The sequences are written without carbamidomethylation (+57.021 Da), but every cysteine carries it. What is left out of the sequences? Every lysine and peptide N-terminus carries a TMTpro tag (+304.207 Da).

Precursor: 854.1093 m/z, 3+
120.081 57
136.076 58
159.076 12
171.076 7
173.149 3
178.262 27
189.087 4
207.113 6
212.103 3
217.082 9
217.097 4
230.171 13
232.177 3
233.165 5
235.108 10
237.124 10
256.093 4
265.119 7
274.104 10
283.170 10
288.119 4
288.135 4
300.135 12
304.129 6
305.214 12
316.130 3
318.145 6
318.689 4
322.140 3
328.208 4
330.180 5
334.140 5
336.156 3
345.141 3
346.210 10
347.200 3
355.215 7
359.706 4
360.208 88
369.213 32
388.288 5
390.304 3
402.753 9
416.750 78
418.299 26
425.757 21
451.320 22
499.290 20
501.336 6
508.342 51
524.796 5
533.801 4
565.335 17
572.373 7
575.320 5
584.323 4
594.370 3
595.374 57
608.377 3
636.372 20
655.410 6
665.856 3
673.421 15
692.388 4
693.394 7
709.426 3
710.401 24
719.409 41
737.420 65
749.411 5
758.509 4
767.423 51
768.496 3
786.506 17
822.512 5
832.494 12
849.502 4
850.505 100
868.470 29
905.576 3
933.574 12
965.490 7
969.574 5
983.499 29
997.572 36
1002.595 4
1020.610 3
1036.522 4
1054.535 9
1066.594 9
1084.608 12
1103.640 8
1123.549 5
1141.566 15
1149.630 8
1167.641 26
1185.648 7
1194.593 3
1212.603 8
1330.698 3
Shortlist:
1. LM[Oxidation]ATLFSTYASADTGDSGK	99%
Elemental formula: C99[13C]14H180N22[15N]4O38S; Calculated monoisotopic mass: 2559.3024 Da; Error: +1.4 ppm; Share of listed intensity explained: 69%; Bonds covered: 18 of 18; Organism: Mus musculus; Order not shown by the fragments: none
Fragment matches:
mz,ion
120.081,imm(F)
136.076,imm(Y)
159.076,internal AS
171.076,internal ST-H2O
189.087,internal ST
207.113,internal FS-CO
217.082,internal DT
217.097,internal FS-H2O
235.108,internal FS
237.124,internal TY-CO
256.093,internal SAD-H2O
265.119,internal TY
274.104,internal SAD
288.119,internal ADT
304.129,internal YAS-H2O
305.214,tag ion
318.145,internal FST-H2O
322.140,internal YAS
336.156,internal FST
345.141,internal ASAD
390.304,a1+
418.299,b1+
451.320,y1+
501.336,b2-CH4SO+
508.342,y2+
565.335,b2+
572.373,b3-CH4SO+
595.374,y3+
608.377,a3+
636.372,b3+
673.421,b4-CH4SO+
692.388,y4-H2O+
709.426,a4+
710.401,y4+
719.409,b4-H2O+
737.420,b4+
749.411,y5-H2O+
767.423,y5+
786.506,b5-CH4SO+
822.512,a5+
832.494,b5-H2O+
850.505,b5+
868.470,y6+
933.574,b6-CH4SO+
965.490,y7-H2O+
969.574,a6+
983.499,y7+
997.572,b6+
1020.610,b7-CH4SO+
1036.522,y8-H2O+
1054.535,y8+
1066.594,b7-H2O+
1084.608,b7+
1123.549,y9-H2O+
1141.566,y9+
1167.641,b8-H2O+
1185.648,b8+
1194.593,y10-H2O+
1212.603,y10+
1330.698,b9-H2O+

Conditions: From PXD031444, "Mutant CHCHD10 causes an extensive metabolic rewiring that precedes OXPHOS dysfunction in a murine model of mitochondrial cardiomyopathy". The sample was obtained from Mus musculus. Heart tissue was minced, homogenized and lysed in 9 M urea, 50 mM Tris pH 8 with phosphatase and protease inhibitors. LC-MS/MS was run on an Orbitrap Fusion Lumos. The peptides come from proteins digested with trypsin. Setup: Orbitrap Fusion Lumos, HCD.